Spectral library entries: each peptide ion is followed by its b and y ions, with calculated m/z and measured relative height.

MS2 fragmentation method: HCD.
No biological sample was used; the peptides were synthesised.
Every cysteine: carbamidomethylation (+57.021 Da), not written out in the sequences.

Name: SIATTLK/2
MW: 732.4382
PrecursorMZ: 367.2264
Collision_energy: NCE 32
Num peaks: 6
147.113 36 y1+
201.123 28 b2+
260.197 25 y2+
361.245 17 y3+
462.292 17 y4+
533.329 100 y5+

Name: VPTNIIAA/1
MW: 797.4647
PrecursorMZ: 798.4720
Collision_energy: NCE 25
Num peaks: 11
197.128 4 b2+
274.176 2 y3+
298.176 2 b3+
387.260 1 y4+
412.219 22 b4+
501.303 1 y5+
525.303 100 b5+
602.351 1 y6+
638.387 95 b6+
699.404 11 y7+
709.424 49 b7+

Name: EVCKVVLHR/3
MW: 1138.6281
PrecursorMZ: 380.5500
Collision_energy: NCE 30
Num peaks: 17
156.593 9 y2++
175.119 49 y1+
213.135 8 y3++
229.118 2 b2+
262.669 4 y4++
312.178 60 y2+
376.250 8 y6++
389.149 2 b3+
425.262 100 y3+
456.266 23 y7++
505.800 2 y8++
517.244 2 b4+
524.330 56 y4+
616.312 5 b5+
623.399 38 y5+
715.381 1 b6+
751.494 5 y6+

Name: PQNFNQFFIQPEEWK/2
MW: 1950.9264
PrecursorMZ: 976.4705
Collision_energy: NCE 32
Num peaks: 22
147.113 6 y1+
226.119 37 b2+
333.192 27 y2+
340.162 29 b3+
462.235 11 y3+
487.230 11 b4+
591.277 4 y4+
601.273 12 b5+
688.330 100 y5+
729.331 10 b6+
816.389 12 y6+
876.400 8 b7+
929.473 12 y7+
1023.468 5 b8+
1076.541 19 y8+
1136.552 6 b9+
1223.609 18 y9+
1264.611 6 b10+
1351.668 6 y10+
1465.711 9 y11+
1612.779 4 y12+
1726.822 6 y13+

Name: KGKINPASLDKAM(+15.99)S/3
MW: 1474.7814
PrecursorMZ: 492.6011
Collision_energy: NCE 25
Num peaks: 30
106.050 4 y1+
186.124 1 b2+
253.085 4 y2+
271.176 1 b5++
314.219 1 b3+
319.703 9 b6++
324.122 3 y3+
340.668 5 y6++
355.221 100 b7++
384.184 4 y7++
398.737 15 b8++
427.303 2 b4+
452.217 5 y4+
455.279 6 b9++
468.229 23 y9++
512.793 3 b10++
525.250 1 y10++
541.346 12 b5+
567.244 28 y5+
645.840 1 y12++
674.350 15 y13++
680.328 20 y6+
685.877 4 b13++
709.436 4 b7+
767.360 91 y7+
796.468 3 b8+
838.398 5 y8+
935.450 2 y9+
1024.579 1 b10+
1049.493 1 y10+

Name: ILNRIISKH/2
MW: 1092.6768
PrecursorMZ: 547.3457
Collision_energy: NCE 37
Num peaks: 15
156.077 100 y1+
227.175 3 b2+
284.172 1 y2+
341.218 1 b3+
371.204 3 y3+
484.288 1 y4+
490.804 1 y8++
497.319 9 b4+
597.372 1 y5+
610.404 5 b5+
723.488 5 b6+
810.520 5 b7+
867.516 5 y7+
938.615 47 b8+
980.600 3 y8+

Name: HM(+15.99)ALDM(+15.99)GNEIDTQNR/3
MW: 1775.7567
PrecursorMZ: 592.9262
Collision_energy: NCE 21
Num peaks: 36
175.119 1 y1+
259.638 1 y4++
285.102 1 b2+
289.162 6 y2+
292.628 1 b5++
317.151 1 y5++
356.139 1 b3+
366.146 11 b6++
373.693 10 y6++
394.657 4 b7++
417.220 7 y3+
438.215 1 y7++
451.678 21 b8++
469.223 9 b4+
495.236 3 y8++
516.200 75 b9++
518.268 19 y4+
523.747 2 y9++
572.742 10 b10++
584.250 10 b5+
597.264 2 y10++
630.255 4 b11++
633.295 100 y5+
654.778 1 y11++
680.779 4 b12++
731.285 11 b6+
744.808 1 b13++
746.379 42 y6+
788.307 9 b7+
801.830 1 b14++
875.422 15 y7+
902.349 8 b8+
989.465 1 y8+
1031.392 25 b9+
1046.486 2 y9+
1144.476 1 b10+

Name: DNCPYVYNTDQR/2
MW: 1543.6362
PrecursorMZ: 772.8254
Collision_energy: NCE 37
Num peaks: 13
175.119 17 y1+
230.077 52 b2+
303.178 100 y2+
390.108 31 b3+
418.204 4 y3+
487.161 2 b4+
519.252 10 y4+
633.295 26 y5+
796.358 71 y6+
895.427 43 y7+
1058.490 26 y8+
1155.543 91 y9+
1315.574 4 y10+

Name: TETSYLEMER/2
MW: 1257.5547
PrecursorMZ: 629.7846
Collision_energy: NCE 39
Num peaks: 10
175.119 100 y1+
231.098 81 b2+
304.162 12 y2+
332.145 4 b3+
435.202 37 y3+
564.245 50 y4+
677.329 65 y5+
840.392 48 y6+
927.424 59 y7+
1028.472 79 y8+

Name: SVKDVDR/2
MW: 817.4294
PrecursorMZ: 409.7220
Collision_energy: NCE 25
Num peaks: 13
175.119 15 y1+
187.108 19 b2+
290.146 3 y2+
315.203 1 b3+
316.672 100 y5++
366.206 12 y6++
389.214 16 y3+
430.230 5 b4+
504.241 60 y4+
529.298 2 b5+
632.336 98 y5+
644.325 6 b6+
731.405 1 y6+